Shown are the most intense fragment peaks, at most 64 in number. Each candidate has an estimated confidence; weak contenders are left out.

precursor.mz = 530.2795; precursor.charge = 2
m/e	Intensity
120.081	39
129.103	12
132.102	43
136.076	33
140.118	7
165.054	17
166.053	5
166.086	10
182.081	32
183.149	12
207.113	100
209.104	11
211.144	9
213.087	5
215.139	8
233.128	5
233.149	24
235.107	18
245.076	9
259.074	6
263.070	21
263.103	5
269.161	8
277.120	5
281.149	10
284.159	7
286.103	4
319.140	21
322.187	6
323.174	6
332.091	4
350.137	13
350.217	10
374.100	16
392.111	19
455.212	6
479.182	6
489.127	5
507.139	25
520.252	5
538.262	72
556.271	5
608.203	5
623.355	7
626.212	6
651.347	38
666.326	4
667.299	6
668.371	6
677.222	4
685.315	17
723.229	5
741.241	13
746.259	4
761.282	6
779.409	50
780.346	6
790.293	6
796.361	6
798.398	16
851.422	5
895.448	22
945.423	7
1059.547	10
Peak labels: 182.081 y1 +Y | 281.149 y2 +V | 209.104 b2 +HA | 322.187 b3 +I | 538.262 b5 +TD | 651.347 b6 +I | 779.409 b7 +Q | 520.252 b5-18 | 623.355 a6 | 1059.547 precursor | 136.076 Y immonium
Peptide: HAITDIQVY
Assignment confidence: secure
Modified residues: none
Chemical formula: C48H74N12O15
Error: +4.5 ppm
Intensity explained: 29%
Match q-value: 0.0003
From protein: Low-density lipoprotein receptor-related protein 1B (LRP1B, Q9NZR2)
Protein positions: 3256-3264
Species: Homo sapiens
Measured neutral mass: 1058.544 Da

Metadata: Material from Homo sapiens was analysed. Experimental condition: strain: C1R.B*35:01; material: B-lymphoblastoid cells; genotype: transfected with HLA-B*35:01; treatment: uninfected; extract: HLA class I peptides immunopurified with W6/32 antibody; fraction: pool 8. The workflow contained no protease digestion step. The instrument was Q Exactive.